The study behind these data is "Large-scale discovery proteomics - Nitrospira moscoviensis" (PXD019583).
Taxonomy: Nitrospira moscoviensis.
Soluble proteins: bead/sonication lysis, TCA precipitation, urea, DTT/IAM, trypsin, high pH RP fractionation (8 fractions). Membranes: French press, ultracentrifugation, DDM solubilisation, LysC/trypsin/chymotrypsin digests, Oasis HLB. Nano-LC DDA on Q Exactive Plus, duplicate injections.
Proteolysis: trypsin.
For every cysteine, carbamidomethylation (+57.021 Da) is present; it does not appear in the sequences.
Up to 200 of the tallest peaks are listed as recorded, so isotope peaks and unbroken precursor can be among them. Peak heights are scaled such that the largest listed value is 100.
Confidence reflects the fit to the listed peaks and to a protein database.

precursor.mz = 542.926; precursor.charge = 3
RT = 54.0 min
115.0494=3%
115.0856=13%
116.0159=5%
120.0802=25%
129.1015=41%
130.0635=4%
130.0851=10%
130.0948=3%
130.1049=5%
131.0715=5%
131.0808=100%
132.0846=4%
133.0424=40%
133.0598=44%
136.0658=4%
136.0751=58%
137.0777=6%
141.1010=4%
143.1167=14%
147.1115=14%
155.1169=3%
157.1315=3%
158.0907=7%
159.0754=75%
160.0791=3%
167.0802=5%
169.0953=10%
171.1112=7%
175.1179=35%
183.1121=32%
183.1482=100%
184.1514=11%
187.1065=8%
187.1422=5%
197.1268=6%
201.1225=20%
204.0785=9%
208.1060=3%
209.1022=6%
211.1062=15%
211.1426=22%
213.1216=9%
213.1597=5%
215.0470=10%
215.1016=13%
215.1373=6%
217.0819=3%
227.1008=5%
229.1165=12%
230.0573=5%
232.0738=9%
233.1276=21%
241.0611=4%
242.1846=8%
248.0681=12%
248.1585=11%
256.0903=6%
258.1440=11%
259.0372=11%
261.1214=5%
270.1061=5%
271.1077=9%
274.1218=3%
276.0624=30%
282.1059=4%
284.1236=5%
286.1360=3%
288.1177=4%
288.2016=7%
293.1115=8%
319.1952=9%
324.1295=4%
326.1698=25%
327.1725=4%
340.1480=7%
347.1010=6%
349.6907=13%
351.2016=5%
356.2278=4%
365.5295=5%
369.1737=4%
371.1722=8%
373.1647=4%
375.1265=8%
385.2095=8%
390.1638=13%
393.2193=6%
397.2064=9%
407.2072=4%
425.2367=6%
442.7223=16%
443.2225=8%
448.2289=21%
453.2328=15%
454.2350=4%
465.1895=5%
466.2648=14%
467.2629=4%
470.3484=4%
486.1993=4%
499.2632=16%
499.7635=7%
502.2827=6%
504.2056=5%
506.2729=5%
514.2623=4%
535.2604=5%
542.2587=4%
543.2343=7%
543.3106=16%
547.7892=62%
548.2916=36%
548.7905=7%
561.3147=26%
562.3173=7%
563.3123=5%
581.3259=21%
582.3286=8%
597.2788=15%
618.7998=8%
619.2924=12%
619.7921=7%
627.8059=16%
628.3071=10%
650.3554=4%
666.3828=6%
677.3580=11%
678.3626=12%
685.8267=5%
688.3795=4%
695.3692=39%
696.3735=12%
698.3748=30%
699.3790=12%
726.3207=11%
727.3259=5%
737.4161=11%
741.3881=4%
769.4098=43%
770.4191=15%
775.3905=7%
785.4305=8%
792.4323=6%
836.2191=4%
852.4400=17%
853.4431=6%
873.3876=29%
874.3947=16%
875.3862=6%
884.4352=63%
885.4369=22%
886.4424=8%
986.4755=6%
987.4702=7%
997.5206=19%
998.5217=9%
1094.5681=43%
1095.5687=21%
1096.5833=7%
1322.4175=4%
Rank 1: SAVDCPIDAHLCLR
Probability: 99%
Modified residues: only the fixed ones
Share of listed intensity explained: 43%
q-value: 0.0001
Precursor neutral mass: 1625.756 Da
Order taken from the database: S1-A2
Peak identities: 175.12 = y1 +R, 288.20 = y2 +L, 448.23 = y3 +C, 561.31 = y4 +L, 698.37 = y5 +H, 349.69 = y5++, 769.41 = y6 +A, 385.21 = y6++, 884.44 = y7 +D, 442.72 = y7++, 997.52 = y8 +I, 499.26 = y8++, 1094.57 = y9 +P, 547.79 = y9++, 627.81 = y10++ +C, 159.08 = b2 +SA, 258.14 = b3 +V, 158.09 = y1-NH3, 618.80 = y10-H2O++, 619.29 = y10-NH3++, 131.08 = a2, 286.14 = internal AVD, 324.13 = internal DAH, 326.17 = internal PID, 371.17 = internal CPI, 397.21 = internal PIDA, 486.20 = internal DCPI, 133.04 = imm(C(cam)), 132.08 = a2 isotope, 160.08 = b2 isotope, 327.17 = internal PID isotope, 443.22 = y7++ isotope, 499.76 = y8++ isotope, 548.29 = y9++ isotope, 548.79 = y9++ 2nd isotope, 562.32 = y4 isotope, 619.79 = y10-NH3++ isotope, 628.31 = y10++ isotope, 699.38 = y5 isotope, 770.42 = y6 isotope, 885.44 = y7 isotope, 886.44 = y7 2nd isotope, 998.52 = y8 isotope, 1095.57 = y9 isotope